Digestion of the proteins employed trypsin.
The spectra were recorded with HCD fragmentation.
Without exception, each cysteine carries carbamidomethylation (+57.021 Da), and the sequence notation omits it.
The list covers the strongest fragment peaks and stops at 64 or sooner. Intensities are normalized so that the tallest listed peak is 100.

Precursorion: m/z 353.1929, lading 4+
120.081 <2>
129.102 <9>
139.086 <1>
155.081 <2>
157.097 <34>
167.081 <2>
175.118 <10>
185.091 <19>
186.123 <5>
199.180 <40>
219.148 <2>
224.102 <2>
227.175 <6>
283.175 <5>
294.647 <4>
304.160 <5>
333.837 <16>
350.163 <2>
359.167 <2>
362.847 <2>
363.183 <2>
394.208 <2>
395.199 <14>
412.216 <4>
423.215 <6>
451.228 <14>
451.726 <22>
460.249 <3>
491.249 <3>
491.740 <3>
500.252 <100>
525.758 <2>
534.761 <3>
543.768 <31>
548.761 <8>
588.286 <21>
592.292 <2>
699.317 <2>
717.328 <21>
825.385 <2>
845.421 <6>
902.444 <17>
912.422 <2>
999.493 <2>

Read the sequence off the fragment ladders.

Since the precursor at m/z 353.1929 has charge 4+, its neutral mass is 1408.742 Da.

y ladder (C-terminus first), start = water + proton (19.018):
y1 175.118: +156.100 = R
y2 304.160: +129.042 = E
y3 451.228: +147.068 = F
y4 588.286: +137.058 = H
y5 717.328: +129.042 = E
y6 845.421: +128.093 = K
y7 902.444: +57.023 = G
y8 999.493: +97.049 = P
Step from the last y ion to MH+: 410.26 = an unassigned stretch

Partial sequence: (410.26 Da)PGKEHFER.

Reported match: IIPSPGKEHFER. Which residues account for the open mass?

IIPS weighs 410.253, for the gap of 410.26.
The peptide's calculated mass is 1408.746 Da.

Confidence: very strong, 99%
Interpreted peaks:
immonium F	120.081
int PG	155.081
int PS-28	157.097
int PS-18	167.081
y1	175.118
int PS	185.091
int GK	186.123
a2	199.180
b2	227.175
int PGK	283.175
y4^2+	294.647
y2	304.160
y8^3+	333.837
y5-18^2+	350.163
y5^2+	359.167
y9^3+	362.847
y9^3+ isotope	363.183
y10^3+	395.199
int PGKE	412.216
y6^2+	423.215
y3	451.228
y7^2+	451.726
y8-18^2+	491.249
y8-17^2+	491.740
y8^2+	500.252
y9-18^2+	534.761
y9^2+	543.768
y4	588.286
y10^2+	592.292
y5-18	699.317
y5	717.328
y6	845.421
y7	902.444
y8	999.493